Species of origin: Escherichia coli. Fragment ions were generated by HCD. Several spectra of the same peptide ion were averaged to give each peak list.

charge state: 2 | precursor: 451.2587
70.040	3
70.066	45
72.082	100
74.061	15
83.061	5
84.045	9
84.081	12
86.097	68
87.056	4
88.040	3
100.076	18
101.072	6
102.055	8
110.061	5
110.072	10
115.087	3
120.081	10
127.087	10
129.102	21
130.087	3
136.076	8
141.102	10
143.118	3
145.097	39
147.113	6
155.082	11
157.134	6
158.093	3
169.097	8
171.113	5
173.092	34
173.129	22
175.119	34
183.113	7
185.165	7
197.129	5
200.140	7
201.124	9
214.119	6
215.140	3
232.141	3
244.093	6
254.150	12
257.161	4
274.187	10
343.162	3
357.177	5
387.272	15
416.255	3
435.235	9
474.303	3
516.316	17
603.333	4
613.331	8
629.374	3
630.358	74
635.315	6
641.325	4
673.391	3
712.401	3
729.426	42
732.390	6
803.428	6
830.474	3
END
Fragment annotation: {"175.119": "y1", "274.187": "y2", "387.272": "y3", "516.316": "y4", "630.358": "y5", "729.426": "y6", "830.474": "y7", "173.092": "b2", "158.093": "y1-NH3", "257.161": "y2-NH3", "613.331": "y5-NH3", "712.401": "y6-NH3", "155.082": "b2-H2O", "254.150": "b3-H2O", "145.097": "a2", "173.129": "int. TV-CO", "183.113": "int. TV-H2O", "201.124": "int. TV", "214.119": "int. VN", "244.093": "int. NQ[Deamidated]", "343.162": "int. VNQ[Deamidated]", "357.177": "int. NQ[Deamidated]L", "72.082": "imm. V", "74.061": "imm. T", "86.097": "imm. L/I", "87.056": "imm. N"}
Candidates, best first:
  ATVNQ[Deamidated]LVR (95%)
Modifications: deamidation on Q5
Formula: C38H68N12O13
Calculated monoisotopic mass: 900.5029 Da
Cleavages seen: 7 of 7
Source protein: Small ribosomal subunit protein uS12 (rpsL, P0A7S3)
Species: Escherichia coli